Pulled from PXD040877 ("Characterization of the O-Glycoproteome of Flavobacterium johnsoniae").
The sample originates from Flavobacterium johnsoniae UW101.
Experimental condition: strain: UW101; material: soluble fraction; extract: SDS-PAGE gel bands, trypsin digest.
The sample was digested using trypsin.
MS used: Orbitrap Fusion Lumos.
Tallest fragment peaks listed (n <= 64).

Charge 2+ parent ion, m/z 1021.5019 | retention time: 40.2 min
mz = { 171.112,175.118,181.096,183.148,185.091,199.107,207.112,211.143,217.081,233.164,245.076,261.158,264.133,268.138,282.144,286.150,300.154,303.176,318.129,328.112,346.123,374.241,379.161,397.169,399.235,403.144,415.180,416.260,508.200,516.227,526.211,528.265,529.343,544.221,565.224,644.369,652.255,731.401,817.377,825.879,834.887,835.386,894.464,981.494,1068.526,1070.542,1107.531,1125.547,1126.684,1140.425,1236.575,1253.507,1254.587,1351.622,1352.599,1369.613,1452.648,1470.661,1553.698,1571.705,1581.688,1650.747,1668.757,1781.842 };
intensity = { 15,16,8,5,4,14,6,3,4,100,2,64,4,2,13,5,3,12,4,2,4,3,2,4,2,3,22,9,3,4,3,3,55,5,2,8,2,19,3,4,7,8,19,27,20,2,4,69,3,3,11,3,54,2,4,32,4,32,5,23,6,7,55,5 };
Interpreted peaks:
233.16: a2
1125.55: y10
261.16: b2
529.34: y4
1668.76: y15
1254.59: y11
1470.66: y13
1369.61: y12
981.49: y8
1571.71: y14
415.18: internal-PTTD
1068.53: y9
894.46: y7
731.40: y6
175.12: y1
171.11: internal-PT-CO
199.11: internal-PT
282.14: internal-PTT-H2O
303.18: y2
1236.58: y11-H2O
416.26: y3
181.10: internal-PT-H2O
835.39: y15(2+)+i
644.37: y5
834.89: y15(2+)
1650.75: y15-H2O
183.15: internal-LP-CO
286.15: y2-NH3
1781.84: y16
544.22: internal-PTTDE
1553.70: y14-H2O
825.88: y15-H2O(2+)
1352.60: y12-NH3
1452.65: y13-H2O
1107.53: y10-H2O
346.12: internal-TDE
318.13: internal-TTD
217.08: internal-TD
374.24: b3
211.14: internal-LP
403.14: internal-TDEG
300.15: internal-PTT
245.08: internal-DE
328.11: internal-TDE-H2O
399.24: y3-NH3
Putative IDs:
1. FILPTTDEGSSYSDLIQR 0.99
PTMs: none
Molecular formula: C90H140N22O32
Monoisotopic mass: 2041.0004 Da
Bonds covered: 16 of 17
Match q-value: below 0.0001
Order not fixed by the main ion series: F1-I2